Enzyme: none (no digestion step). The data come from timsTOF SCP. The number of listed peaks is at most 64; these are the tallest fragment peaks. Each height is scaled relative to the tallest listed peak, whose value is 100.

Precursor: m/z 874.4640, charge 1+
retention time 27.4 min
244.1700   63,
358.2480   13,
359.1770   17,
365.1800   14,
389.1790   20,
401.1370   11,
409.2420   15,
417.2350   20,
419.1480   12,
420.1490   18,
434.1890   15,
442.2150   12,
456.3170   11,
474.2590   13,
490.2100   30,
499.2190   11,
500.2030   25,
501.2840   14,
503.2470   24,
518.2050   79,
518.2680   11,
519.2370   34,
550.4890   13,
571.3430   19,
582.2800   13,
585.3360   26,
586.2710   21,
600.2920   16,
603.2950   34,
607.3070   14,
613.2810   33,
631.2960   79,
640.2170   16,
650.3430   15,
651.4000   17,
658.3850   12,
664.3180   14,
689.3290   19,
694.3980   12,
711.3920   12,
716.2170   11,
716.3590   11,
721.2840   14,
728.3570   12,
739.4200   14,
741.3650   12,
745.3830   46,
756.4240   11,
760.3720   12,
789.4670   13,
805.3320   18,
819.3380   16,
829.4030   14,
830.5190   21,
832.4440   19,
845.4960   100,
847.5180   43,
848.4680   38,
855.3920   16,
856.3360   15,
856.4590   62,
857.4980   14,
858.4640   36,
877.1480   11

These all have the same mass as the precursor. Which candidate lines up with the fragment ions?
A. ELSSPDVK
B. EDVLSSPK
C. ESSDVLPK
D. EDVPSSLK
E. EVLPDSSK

Option: C; peptide: ESSDVLPK. The b and y ion matches total 2 for A, 4 for B, 9 for C, 2 for D and 2 for E.

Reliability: 99%
Interpreted peaks: 244.17 -> y2, 401.14 -> b4-H2O, 419.15 -> b4, 456.32 -> y4, 490.21 -> a5, 500.20 -> b5-H2O, 518.21 -> b5, 571.34 -> y5, 603.30 -> a6, 613.28 -> b6-H2O, 631.30 -> b6, 658.39 -> y6, 728.36 -> b7, 745.38 -> y7, 856.46 -> precursor-H2O